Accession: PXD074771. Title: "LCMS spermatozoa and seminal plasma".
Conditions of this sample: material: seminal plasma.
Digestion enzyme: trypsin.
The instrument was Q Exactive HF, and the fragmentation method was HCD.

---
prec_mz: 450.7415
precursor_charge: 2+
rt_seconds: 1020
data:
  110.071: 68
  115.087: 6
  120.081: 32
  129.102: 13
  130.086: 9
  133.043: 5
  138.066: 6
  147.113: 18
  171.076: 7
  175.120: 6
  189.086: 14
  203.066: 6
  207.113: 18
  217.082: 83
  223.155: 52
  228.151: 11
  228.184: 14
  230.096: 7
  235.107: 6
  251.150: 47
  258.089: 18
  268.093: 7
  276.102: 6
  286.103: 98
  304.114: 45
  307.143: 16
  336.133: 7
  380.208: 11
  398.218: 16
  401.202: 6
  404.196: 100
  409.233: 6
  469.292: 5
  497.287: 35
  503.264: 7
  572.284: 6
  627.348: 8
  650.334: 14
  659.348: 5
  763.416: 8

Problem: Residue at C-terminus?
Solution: K = lysine.

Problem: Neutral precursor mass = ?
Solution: In daltons, 899.468, from (m/z − 1.00728) × 2.

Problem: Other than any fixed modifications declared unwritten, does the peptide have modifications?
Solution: Yes. Mods: carbamidomethylation on C6.

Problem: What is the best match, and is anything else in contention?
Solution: HLFVPC[Carbamidomethyl]K
Chance of being right: 0.99

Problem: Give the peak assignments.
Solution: 147.113 [y1+ +K] | 307.143 [y2+ +C[Carbamidomethyl]] | 404.196 [y3+ +P] | 503.264 [y4+ +V] | 650.334 [y5+ +F] | 763.416 [y6+ +L] | 251.150 [b2+ +HL] | 398.218 [b3+ +F] | 497.287 [b4+ +V] | 129.102 [y1-H2O+] | 130.086 [y1-NH3+] | 380.208 [b3-H2O+] | 223.155 [a2+] | 469.292 [a4+] | 230.096 [int(PC[Carbamidomethyl]-CO)] | 258.089 [int(PC[Carbamidomethyl])] | 110.071 [immonium H] | 120.081 [immonium F] | 133.043 [immonium C(cam)]

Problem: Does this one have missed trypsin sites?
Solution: None were missed.

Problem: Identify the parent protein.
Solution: Inactive ribonuclease-like protein 9 (RNASE9, A0A9L0S817), residues 113 to 119 (shared; other genes: 1).

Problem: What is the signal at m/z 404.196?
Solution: Peak m/z 404.196 -> y3+: the last 3 residues (PCK), charge 1+.